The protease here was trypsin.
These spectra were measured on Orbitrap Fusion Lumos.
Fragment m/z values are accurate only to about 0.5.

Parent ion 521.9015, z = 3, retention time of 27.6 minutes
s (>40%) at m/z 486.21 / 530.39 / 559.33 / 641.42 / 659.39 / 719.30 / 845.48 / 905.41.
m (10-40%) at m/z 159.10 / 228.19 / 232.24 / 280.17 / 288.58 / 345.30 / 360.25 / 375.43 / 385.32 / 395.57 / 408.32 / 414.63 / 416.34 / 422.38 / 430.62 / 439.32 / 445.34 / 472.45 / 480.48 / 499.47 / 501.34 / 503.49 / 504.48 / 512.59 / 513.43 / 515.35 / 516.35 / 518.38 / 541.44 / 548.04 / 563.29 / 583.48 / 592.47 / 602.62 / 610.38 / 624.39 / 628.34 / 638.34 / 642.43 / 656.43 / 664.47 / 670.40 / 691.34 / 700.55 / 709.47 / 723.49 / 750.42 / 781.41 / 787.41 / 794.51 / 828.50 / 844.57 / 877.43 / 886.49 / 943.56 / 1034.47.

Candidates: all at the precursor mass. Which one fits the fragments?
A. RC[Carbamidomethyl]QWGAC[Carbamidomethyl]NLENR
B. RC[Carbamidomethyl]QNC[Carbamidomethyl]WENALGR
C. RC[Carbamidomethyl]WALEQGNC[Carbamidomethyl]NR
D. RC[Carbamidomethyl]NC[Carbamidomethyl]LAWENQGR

RC[Carbamidomethyl]QNC[Carbamidomethyl]WENALGR, candidate B. Matched b and y ions: 4 for A, 17 for B, 10 for C and 7 for D.

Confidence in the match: confident, 99%
Peak identities: 232.24 is y(2); 345.30 is y(3); 416.34 is y(4); 530.39 is y(5); 659.39 is y(6); 845.48 is y(7); 503.49 is y(8)²⁺; 624.39 is y(10)²⁺; 445.34 is b(3); 559.33 is b(4); 280.17 is b(4)²⁺; 719.30 is b(5); 360.25 is b(5)²⁺; 905.41 is b(6); 1034.47 is b(7); 610.38 is b(9)²⁺; 828.50 is y(7)-NH3; 691.34 is a(5)